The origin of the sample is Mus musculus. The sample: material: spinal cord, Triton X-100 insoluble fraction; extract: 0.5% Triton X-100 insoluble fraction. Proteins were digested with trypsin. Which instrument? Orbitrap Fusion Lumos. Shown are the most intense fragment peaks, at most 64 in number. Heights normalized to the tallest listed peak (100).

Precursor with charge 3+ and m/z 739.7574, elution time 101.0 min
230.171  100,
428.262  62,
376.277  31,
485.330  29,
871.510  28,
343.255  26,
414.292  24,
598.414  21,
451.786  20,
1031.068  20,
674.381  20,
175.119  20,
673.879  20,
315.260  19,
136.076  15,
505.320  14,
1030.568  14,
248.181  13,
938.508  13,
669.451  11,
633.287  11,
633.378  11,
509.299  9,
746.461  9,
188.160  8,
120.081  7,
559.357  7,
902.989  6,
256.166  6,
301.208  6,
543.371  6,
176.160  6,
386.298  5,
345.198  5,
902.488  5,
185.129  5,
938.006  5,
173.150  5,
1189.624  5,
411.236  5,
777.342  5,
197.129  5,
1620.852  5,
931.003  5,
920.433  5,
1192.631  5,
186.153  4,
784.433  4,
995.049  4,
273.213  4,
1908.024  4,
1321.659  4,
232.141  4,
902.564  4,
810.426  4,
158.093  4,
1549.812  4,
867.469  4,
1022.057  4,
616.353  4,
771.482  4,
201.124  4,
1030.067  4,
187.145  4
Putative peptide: (tmt)-LAALASDISEDRLQEK(tmt), very strong
Mods: a TMT 6/10/11-plex tag on the N-terminus and a TMT 6/10/11-plex tag on K16
Formula: C90[13C]8H167N23[15N]2O32
Calculated mass: 2216.2418 Da
Precursor error: +3.9 ppm
Intensity explained: 59%
Bonds covered: 12 of 15
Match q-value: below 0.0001
Protein's organism: Mus musculus
Precursor neutral mass: 2216.250 Da
Order not fixed by the main ion series: S6-D7, I8-E10
Peak identities: 185.129 -> internal AL, 201.124 -> internal IS, 230.171 -> tag ion, 256.166 -> internal AAL, 315.260 -> a1+, 343.255 -> b1+, 376.277 -> y1+, 386.298 -> a2+, 414.292 -> b2+, 451.786 -> y5++, 485.330 -> b3+, 505.320 -> y2+, 509.299 -> y6++, 598.414 -> b4+, 616.353 -> y3-NH3+, 633.378 -> y3+, 669.451 -> b5+, 673.879 -> y9++, 674.381 -> y9++ isotope, 746.461 -> y4+, 784.433 -> b13-NH3++, 810.426 -> y12++, 871.510 -> b7+, 902.488 -> y14++, 902.564 -> y5+, 902.989 -> y14++ isotope, 938.006 -> y15++